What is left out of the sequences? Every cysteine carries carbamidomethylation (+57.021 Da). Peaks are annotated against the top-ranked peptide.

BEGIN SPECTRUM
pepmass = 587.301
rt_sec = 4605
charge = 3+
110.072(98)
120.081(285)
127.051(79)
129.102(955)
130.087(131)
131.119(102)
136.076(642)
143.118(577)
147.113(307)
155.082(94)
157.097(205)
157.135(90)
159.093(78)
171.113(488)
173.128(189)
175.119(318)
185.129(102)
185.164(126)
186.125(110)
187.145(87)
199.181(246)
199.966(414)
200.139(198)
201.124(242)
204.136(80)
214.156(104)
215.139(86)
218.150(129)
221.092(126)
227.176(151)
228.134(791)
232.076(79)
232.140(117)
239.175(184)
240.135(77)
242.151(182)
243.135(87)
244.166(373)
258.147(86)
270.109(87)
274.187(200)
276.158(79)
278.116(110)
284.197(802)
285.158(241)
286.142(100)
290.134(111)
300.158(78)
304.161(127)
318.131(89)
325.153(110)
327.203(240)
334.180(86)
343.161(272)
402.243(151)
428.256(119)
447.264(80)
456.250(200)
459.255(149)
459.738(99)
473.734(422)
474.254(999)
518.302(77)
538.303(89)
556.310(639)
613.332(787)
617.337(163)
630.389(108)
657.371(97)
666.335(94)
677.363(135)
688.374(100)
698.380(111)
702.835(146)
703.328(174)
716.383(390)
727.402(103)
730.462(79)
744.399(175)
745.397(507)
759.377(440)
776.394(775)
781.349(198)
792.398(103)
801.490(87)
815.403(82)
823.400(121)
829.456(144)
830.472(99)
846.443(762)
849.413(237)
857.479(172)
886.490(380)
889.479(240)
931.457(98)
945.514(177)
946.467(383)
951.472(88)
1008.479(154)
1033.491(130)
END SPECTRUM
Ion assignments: 147.11 y1 +K, 244.17 y2 +P, 677.36 y6, 792.40 y7 +D, 849.41 y8 +G, 946.47 y9 +P, 473.73 y9++, 1033.49 y10 +S, 157.10 b2 +GV, 285.16 b3 +Q, 727.40 b7, 130.09 y1-NH3, 951.47 b10-NH3, 129.10 a2, 120.08 imm. F
Proposed sequence: GVQVETISPGDGQTFPK
Reliability: confident, 99%
Mods: none; Molecular formula: C77H122N20O27; Bonds covered: 9 of 16; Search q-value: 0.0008; Species: Tenebrio molitor

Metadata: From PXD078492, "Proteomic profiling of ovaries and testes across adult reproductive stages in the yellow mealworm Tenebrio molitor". The sample derives from Tenebrio molitor. The sample: material: ovary; time: 1 days post-eclosion. Digested with trypsin. Fragment spectra were generated by HCD and measured on Q Exactive HF.